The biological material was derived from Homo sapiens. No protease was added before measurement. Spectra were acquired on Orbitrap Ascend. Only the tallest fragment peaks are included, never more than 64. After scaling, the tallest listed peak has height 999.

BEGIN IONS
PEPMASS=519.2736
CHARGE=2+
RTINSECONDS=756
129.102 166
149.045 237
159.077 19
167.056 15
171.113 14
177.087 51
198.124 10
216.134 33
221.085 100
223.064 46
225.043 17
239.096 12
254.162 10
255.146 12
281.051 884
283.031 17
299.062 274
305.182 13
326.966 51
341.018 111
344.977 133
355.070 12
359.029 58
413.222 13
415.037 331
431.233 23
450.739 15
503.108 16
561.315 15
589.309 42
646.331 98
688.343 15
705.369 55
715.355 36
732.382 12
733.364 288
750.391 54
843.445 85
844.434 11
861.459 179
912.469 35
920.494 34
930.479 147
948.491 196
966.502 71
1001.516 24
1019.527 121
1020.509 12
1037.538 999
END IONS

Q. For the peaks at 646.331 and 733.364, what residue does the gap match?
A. The spacing comes out at 87.033. That corresponds to serine (S), residue mass 87.032.

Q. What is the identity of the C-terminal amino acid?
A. Alanine (A)

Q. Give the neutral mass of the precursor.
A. 1036.533 Da, which is the difference m/z − 1.00728 multiplied by 2.

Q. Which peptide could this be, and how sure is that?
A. RPTYAGSKSA [0.99]

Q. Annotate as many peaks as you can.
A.
m/z 177.087: y2
m/z 305.182: y3
m/z 254.162: b2
m/z 589.309: b5
m/z 646.331: b6
m/z 733.364: b7
m/z 861.459: b8
m/z 431.233: b8++
m/z 948.491: b9
m/z 159.077: y2-H2O
m/z 715.355: b7-H2O
m/z 843.445: b8-H2O
m/z 844.434: b8-NH3
m/z 930.479: b9-H2O
m/z 561.315: a5
m/z 705.369: a7
m/z 920.494: a9
m/z 1037.538: prec

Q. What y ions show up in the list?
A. y2 and y3.